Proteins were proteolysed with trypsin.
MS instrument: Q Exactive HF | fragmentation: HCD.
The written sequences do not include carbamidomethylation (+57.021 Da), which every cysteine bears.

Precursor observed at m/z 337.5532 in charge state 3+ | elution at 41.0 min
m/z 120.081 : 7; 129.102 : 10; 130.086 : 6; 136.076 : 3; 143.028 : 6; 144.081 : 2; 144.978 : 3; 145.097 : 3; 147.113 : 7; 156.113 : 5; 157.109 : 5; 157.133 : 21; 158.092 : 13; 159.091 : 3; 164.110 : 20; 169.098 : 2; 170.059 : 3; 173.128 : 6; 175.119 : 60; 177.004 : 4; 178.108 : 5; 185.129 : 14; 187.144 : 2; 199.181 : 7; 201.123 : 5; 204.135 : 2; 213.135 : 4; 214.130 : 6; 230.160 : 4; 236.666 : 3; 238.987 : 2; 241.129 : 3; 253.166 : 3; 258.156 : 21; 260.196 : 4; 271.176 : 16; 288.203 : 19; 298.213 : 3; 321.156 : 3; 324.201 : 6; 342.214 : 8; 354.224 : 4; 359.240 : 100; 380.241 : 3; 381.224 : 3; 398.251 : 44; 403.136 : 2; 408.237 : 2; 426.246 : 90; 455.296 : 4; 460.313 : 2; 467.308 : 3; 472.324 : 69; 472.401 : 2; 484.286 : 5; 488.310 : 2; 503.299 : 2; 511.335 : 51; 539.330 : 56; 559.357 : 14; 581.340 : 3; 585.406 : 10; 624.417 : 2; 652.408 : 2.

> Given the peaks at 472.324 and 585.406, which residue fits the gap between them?
For a gap of 113.082, the match is leucine or isoleucine (L/I), with residue mass 113.084.

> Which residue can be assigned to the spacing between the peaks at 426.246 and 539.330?
The gap comes to 113.084. The residue that fits is leucine or isoleucine (L/I), residue mass 113.084.

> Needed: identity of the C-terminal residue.
Arginine (R)

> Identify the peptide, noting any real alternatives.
{"RTPALIALR": "99%"}

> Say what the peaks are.
y1: 175.119
y2: 288.203
y3: 359.240
y4: 472.324
y4++: 236.666
y5: 585.406
b2: 258.156
b3++: 178.108
b4: 426.246
b5: 539.330
b6: 652.408
y1-H2O: 157.109
y1-NH3: 158.092
y2-NH3: 271.176
y3-NH3: 342.214
y4-NH3: 455.296
b2-NH3: 241.129
b4-H2O: 408.237
a2: 230.160
a4: 398.251
a5: 511.335
a6: 624.417
internal AL-CO: 157.133
internal PA: 169.098
internal AL: 185.129
internal ALI: 298.213